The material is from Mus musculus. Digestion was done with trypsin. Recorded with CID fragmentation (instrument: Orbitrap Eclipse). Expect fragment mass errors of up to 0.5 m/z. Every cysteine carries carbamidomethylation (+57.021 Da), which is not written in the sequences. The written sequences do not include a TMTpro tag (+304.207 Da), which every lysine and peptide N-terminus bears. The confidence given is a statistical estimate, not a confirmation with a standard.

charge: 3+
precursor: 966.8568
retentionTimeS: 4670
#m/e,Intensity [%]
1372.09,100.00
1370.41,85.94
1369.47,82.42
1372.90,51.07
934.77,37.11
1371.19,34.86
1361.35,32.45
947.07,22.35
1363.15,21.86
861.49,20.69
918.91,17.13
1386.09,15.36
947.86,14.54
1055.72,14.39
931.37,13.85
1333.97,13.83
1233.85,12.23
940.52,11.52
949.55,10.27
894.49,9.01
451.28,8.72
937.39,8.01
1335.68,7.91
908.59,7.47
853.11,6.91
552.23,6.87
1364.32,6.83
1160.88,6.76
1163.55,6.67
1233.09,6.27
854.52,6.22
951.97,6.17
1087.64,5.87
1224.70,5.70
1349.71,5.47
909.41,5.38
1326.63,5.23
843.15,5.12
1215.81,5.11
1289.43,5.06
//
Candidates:
1. IASGRPYNPSMSRPDAWGVTK, fairly confident, 90%
Formula: C116[13C]14H206N32[15N]4O36S | Calculated monoisotopic mass: 2897.5467 Da | Bond coverage: 7 of 20 | Protein: Betaine--homocysteine S-methyltransferase 1 (Bhmt, O35490) | Location: 357-377 | Taxon: Mus musculus | Order not fixed by the main ion series: I1-R5, P6-N8, P9-S12, P14-A16, W17-V19
Ions assigned: 451.28 is y1 | 552.23 is y2 | 861.49 is b13 2+ | 894.49 is y5 | 1055.72 is y16 2+ | 1163.55 is b8 | 1215.81 is b20-H2O 2+ | 1224.70 is b20 2+ | 1333.97 is y9